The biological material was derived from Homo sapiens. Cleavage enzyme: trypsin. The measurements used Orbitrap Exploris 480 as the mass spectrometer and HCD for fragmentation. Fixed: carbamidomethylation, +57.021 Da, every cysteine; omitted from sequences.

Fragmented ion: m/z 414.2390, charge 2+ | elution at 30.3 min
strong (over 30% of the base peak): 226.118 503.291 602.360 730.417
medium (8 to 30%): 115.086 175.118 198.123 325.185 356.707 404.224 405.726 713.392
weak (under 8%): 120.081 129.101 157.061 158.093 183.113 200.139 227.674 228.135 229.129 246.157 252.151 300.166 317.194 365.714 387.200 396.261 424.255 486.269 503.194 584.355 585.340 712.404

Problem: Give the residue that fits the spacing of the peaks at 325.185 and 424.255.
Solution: Gap of 99.070 observed, consistent with residue mass 99.068 for valine (V).

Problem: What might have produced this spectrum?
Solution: {"PQVVSAAR": "99%"}

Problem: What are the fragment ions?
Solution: 158.09 (y1-NH3+), 175.12 (y1+), 198.12 (a2+), 200.14 (int QV-CO), 226.12 (b2+), 228.14 (int QV), 229.13 (y2-NH3+), 246.16 (y2+), 252.15 (y5++), 300.17 (y3-NH3+), 317.19 (y3+), 325.19 (b3+), 356.71 (y7-H2O++), 365.71 (y7++), 387.20 (y4-NH3+), 396.26 (a4+), 404.22 (y4+), 405.73 (p-NH3++), 424.26 (b4+), 486.27 (y5-NH3+), 503.29 (y5+), 584.36 (y6-H2O+), 602.36 (y6+), 712.40 (y7-H2O+), 713.39 (y7-NH3+), 730.42 (y7+)